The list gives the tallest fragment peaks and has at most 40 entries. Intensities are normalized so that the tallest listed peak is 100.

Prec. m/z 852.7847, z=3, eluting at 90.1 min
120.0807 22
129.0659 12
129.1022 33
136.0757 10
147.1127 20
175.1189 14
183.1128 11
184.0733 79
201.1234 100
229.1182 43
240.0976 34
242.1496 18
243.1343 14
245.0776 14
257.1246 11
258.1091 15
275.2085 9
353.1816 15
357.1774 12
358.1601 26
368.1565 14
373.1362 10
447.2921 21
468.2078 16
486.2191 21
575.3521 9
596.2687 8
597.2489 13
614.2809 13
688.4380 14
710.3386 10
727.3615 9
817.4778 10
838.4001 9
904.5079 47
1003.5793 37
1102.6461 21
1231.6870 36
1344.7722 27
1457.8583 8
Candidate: DLEQQLQDELLEVVSELQTAKK, probability 99%
Mods: none; Elemental formula: C110H186N28O41; Error: -0.3 ppm; Explained intensity: 79%; Bonds covered: 17 of 21; Protein match: Rho GTPase-activating protein 4 (ARHGAP4, P98171); Residues: 148-169; Taxon: Homo sapiens; Precursor neutral mass: 2555.332 Da
Annotation:
ion	m/z
y1-H2O	129.1022
y1	147.1127
a2	201.1234
b2	229.1182
int. EQ-H2O	240.0976
int. QL	242.1496
int. LE	243.1343
int. DE	245.0776
int. QQ	257.1246
int. EQ	258.1091
y2	275.2085
int. LQD	357.1774
b3	358.1601
int. QDE	373.1362
y4	447.2921
b4-H2O	468.2078
b4	486.2191
y5	575.3521
b5-H2O	596.2687
b5-NH3	597.2489
b5	614.2809
y6	688.4380
b6-NH3	710.3386
b6	727.3615
y7	817.4778
b7-NH3	838.4001
y8	904.5079
y9	1003.5793
y10	1102.6461
y11	1231.6870
y12	1344.7722
y13	1457.8583

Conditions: Species: Homo sapiens. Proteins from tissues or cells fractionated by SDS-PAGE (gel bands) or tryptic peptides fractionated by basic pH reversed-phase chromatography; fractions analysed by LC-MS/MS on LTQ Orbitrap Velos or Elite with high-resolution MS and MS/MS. Sample conditions: clinical group: histologically normal; time: fetal; material: liver; extract: basic reversed-phase peptide fractionation; method: basic reversed-phase fractionation, LTQ Orbitrap Elite; fraction: 12. The protein sample was treated with trypsin for digestion. The data were collected using HCD fragmentation.